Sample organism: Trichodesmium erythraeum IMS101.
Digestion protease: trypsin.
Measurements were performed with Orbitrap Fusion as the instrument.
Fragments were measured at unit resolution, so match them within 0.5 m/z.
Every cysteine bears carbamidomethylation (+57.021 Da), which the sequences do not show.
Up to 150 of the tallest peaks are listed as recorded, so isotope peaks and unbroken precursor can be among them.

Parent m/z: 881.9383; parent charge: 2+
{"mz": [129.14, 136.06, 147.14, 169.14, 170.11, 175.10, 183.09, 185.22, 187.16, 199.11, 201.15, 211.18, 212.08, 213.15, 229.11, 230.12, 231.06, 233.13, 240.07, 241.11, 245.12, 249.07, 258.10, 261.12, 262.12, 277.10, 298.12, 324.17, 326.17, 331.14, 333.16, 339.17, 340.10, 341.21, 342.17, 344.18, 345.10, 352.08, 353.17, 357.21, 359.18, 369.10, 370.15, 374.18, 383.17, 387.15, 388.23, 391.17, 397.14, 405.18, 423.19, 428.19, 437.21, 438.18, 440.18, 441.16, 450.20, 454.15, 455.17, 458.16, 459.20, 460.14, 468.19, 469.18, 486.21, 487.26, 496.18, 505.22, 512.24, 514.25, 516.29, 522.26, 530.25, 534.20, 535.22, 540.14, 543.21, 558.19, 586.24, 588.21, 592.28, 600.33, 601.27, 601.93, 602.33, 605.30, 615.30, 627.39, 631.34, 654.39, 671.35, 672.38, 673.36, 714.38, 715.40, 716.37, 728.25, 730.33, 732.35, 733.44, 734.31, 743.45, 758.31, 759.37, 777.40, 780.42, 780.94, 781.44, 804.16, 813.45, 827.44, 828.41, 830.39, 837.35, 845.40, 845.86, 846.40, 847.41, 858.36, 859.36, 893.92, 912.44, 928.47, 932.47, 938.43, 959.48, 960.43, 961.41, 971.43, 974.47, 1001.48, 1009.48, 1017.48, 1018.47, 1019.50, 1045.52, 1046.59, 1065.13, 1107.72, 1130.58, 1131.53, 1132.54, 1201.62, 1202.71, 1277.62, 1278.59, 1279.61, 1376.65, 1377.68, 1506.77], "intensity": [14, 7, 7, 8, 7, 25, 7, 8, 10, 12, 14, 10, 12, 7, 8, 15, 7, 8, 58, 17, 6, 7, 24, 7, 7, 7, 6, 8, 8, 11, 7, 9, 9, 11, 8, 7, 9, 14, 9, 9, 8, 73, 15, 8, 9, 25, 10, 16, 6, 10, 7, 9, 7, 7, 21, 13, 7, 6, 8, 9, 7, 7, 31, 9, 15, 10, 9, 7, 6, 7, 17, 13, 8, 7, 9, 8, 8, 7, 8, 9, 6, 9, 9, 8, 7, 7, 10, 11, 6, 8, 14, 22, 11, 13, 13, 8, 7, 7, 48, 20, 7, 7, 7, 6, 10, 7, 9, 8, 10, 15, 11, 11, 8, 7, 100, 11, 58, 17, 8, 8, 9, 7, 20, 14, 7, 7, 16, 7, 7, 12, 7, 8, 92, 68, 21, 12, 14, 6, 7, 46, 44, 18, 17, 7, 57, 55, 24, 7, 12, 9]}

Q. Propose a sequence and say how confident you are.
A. EQEVFIGDLPLMTDR
P(correct): 0.99
Not ruled out: nothing close

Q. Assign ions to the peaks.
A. y_1 175.10, y_3 391.17, y_4 522.26, y_6 732.35, y_7 845.40, y_7^2 423.19, y_8 960.43, y_9 1017.48, y_10 1130.58, y_11 1277.62, y_12 1376.65, b_2 258.10, b_3 387.15, b_4 486.21, y_3-NH3 374.18, y_4-NH3 505.22, y_6-H2O 714.38, y_7-H2O 827.44, y_7-NH3 828.41, b_2-H2O 240.07, b_3-H2O 369.10, b_4-H2O 468.19, b_5-H2O 615.30, b_6-H2O 728.25, a_2 230.12, a_3 359.18, a_4 458.16, a_5 605.30, y_6 M+1 733.44, y_8 M+1 961.41, y_9 M+1 1018.47, y_11 M+1 1278.59

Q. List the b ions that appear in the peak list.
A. b2, b3 and b4.

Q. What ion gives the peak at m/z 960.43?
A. m/z 960.43 = y_8; the last 8 residues (DLPLMTDR), charge 1+.